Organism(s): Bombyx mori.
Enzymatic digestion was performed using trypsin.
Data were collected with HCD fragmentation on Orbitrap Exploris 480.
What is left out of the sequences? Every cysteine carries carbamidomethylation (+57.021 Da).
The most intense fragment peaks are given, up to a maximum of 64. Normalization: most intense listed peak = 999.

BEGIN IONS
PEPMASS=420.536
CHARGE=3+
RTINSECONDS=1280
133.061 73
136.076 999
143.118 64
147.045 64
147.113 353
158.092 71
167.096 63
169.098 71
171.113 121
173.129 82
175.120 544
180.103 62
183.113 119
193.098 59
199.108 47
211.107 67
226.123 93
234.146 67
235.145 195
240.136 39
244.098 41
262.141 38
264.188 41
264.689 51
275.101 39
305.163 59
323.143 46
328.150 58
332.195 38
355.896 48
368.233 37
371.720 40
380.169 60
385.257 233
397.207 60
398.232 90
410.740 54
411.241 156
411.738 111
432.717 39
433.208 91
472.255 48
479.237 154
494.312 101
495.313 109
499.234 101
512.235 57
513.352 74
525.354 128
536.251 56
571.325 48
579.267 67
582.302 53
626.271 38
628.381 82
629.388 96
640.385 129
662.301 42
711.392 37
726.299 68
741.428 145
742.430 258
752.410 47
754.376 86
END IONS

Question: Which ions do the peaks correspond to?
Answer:
147.11 → y1
397.21 → y3
199.11 → y3²⁺
512.24 → y4
754.38 → y6
499.23 → y8²⁺
432.72 → y7-H2O²⁺
433.21 → y7-NH3²⁺
235.15 → a2
136.08 → Y immonium

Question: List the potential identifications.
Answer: YVDQNKDSYK
How sure: confident, 98%

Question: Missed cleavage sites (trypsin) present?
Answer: Number missed: 1, directly after K6.